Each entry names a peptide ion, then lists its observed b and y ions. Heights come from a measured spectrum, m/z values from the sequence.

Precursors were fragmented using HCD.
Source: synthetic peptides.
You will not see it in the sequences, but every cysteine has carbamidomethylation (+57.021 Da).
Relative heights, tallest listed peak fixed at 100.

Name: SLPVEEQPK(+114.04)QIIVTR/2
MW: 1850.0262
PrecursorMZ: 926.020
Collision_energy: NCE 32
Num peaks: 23
175.1190 5 y1
201.1234 4 b2
276.1666 8 y2
298.1761 9 b3
375.2350 13 y3
397.2445 2 b4
488.3191 11 y4
526.2871 1 b5
534.8298 19 y8++
601.4032 7 y5
655.3297 1 b6
727.9017 2 y11++
729.4617 9 y6
777.4359 1 y12++
825.9623 29 y13++
882.5043 1 y14++
971.5997 5 y7
1068.6523 100 y8
1196.7109 26 y9
1325.7535 23 y10
1454.7961 19 y11
1553.8646 6 y12
1650.9174 7 y13

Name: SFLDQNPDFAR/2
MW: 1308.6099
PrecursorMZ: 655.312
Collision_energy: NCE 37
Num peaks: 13
175.1190 31 y1
235.1077 77 b2
246.1561 13 y2
303.1557 6 y5++
348.1918 7 b3
393.2245 82 y3
463.2187 4 b4
508.2514 9 y4
605.3042 100 y5
719.3471 41 y6
847.4057 49 y7
962.4326 61 y8
1075.5167 32 y9

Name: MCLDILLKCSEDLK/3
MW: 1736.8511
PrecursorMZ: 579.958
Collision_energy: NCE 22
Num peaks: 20
147.1128 4 y1
260.1969 29 y2
292.0784 29 b2
405.1625 2 b3
496.7577 3 y8++
520.1894 3 b4
553.2997 1 y9++
574.2872 7 b9++
609.8417 10 y10++
633.2735 2 b5
667.3552 18 y11++
723.8973 100 y12++
739.8380 24 b12++
746.3575 5 b6
751.3291 5 y6
796.3801 1 b13++
803.9126 97 y13++
859.4416 4 b7
879.4241 2 y7
992.5081 2 y8

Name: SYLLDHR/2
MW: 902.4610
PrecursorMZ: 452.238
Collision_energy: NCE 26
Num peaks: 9
175.1190 18 y1
251.1026 64 b2
312.1779 81 y2
327.1901 49 y5++
364.1867 21 b3
408.7218 12 y6++
427.2048 29 y3
540.2889 58 y4
653.3729 100 y5

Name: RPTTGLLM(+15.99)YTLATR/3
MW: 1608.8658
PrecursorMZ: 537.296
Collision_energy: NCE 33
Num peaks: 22
175.1190 16 y1
254.1611 2 b2
276.1666 7 y2
313.6847 8 b6++
347.2037 30 y3
370.2267 11 b7++
436.2207 5 y7++
443.7444 12 b8++
456.2565 2 b4
460.2878 49 y4
492.7628 2 y8++
513.2780 27 b5
525.2761 2 b9++
561.3355 65 y5
575.7999 3 b10++
626.3621 100 b6
724.3988 90 y6
739.4461 76 b7
871.4342 18 y7
886.4815 22 b8
984.5182 2 y8
1049.5448 3 b9